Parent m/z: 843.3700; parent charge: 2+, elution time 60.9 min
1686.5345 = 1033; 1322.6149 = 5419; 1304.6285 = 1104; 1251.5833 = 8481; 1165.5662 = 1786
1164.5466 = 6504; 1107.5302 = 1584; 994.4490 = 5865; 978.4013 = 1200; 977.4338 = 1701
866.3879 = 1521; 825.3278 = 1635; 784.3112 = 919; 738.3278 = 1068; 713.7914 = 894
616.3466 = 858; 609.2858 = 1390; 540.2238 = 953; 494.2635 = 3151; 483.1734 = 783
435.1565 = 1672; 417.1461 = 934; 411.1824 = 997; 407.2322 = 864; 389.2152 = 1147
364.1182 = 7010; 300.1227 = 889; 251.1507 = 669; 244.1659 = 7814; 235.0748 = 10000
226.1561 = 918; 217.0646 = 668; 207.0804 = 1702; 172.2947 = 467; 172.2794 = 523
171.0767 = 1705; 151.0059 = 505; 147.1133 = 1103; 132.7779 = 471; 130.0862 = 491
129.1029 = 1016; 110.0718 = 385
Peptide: M(ox)SEASGIQQEDSYPK [firm]
Mods: oxidation on M1
Calculated monoisotopic mass: 1684.7250 Da
Precursor mass error: +0.2 ppm
Backbone bonds with an ion: 13 of 14
Source protein: Centrosomal protein CEP57L1 (CEP57L1, Q8IYX8)
Residues: 400-414
Taxon: Homo sapiens
Neutral mass: 1684.725 Da
Labelled peaks: 147.1133: y1, 244.1659: y2, 407.2322: y3, 494.2635: y4, 609.2858: y5, 738.3278: y6, 866.3879: y7, 994.4490: y8, 1107.5302: y9, 1164.5466: y10, 1251.5833: y11, 1322.6149: y12, 235.0748: b2, 364.1182: b3, 435.1565: b4, 129.1029: y1-H2O, 130.0862: y1-NH3, 226.1561: y2-H2O, 389.2152: y3-H2O, 977.4338: y8-NH3, 1304.6285: y12-H2O, 171.0767: b2-CH4SO, 217.0646: b2-H2O, 417.1461: b4-H2O, 207.0804: a2

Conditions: The material is from Homo sapiens. Sample details: strain: HEK293T; material: cells; method: Q Exactive, data-dependent MS/MS. Proteolysis: trypsin. Fragmented by HCD.